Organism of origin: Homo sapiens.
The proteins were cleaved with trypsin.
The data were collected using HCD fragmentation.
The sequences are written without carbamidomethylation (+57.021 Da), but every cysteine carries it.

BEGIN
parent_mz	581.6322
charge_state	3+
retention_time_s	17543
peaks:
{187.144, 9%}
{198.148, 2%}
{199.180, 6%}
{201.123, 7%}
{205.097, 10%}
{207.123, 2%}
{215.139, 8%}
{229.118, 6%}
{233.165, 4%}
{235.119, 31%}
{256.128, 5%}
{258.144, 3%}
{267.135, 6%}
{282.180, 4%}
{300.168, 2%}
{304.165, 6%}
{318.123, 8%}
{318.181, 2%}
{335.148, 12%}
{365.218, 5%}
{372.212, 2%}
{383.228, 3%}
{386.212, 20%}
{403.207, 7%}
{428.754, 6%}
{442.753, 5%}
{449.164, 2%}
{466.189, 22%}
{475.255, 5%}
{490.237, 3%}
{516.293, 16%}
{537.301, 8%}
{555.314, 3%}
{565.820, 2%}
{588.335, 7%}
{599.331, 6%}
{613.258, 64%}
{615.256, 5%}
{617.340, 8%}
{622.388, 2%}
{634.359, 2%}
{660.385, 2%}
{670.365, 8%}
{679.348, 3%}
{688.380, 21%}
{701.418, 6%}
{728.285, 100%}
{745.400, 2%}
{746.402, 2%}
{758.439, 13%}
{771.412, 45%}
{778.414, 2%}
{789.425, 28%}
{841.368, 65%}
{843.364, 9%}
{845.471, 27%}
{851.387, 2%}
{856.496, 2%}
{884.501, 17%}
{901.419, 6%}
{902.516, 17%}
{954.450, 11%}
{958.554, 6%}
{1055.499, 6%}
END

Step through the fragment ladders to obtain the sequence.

Precursor neutral mass is 1741.875 Da (m/z 581.6322, charge state 3+).

y ladder from the C-terminus, baseline water + proton = 19.018:
y2 335.148: +316.130 = maybe C(+57.02) + R; order not shown
y3 466.189: +131.041 = M
y4 613.258: +147.069 = F
y5 728.285: +115.027 = D
y6 841.368: +113.083 = L/I
y7 954.450: +113.082 = L/I
y8 1055.499: +101.049 = T
Last y -> MH+ (whole peptide): 687.38 = a gap, left open

b ions: N-terminus first, starting mass one proton (1.007):
b2 235.119: +234.112 = maybe A + Y, or F + S, or H + P; order not shown
b4 403.207: +168.088 = maybe A + P; order not shown
b5 516.293: +113.086 = L/I
b6 617.340: +101.047 = T
b7 688.380: +71.040 = A
b8 789.425: +101.045 = T
b9 902.516: +113.091 = L/I

Sequence with mass gaps: [234.112 Da][168.088 Da]LTATLLDFM[316.130 Da]. I and L are not distinguished.

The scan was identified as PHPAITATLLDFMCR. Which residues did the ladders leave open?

PH accounts for the 234.112 gap (calc. 234.112).
PA accounts for the 168.088 gap (calc. 168.090).
C[Carbamidomethyl]R accounts for the 316.130 gap (calc. 316.132).
Its calculated mass is 1741.864 Da, and the precursor gives 1741.875.

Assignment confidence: 99%
Assignments: 187.144 int IT-CO | 201.123 int LD-CO | 207.123 a2 | 215.139 int IT | 229.118 int LD | 235.119 b2 | 282.180 int PAI | 300.168 b6-H2O 2+ | 318.123 y2-NH3 | 335.148 y2 | 383.228 int PAIT | 386.212 b8-H2O 2+ | 403.207 b4 | 442.753 b9-H2O 2+ | 449.164 y3-NH3 | 466.189 y3 | 516.293 b5 | 555.314 int PAITAT | 565.820 b11 2+ | 599.331 b6-H2O | 613.258 y4 | 617.340 b6 | 660.385 a7 | 670.365 b7-H2O | 688.380 b7 | 728.285 y5 | 771.412 b8-H2O | 789.425 b8 | 841.368 y6 | 884.501 b9-H2O | 902.516 b9 | 954.450 y7 | 1055.499 y8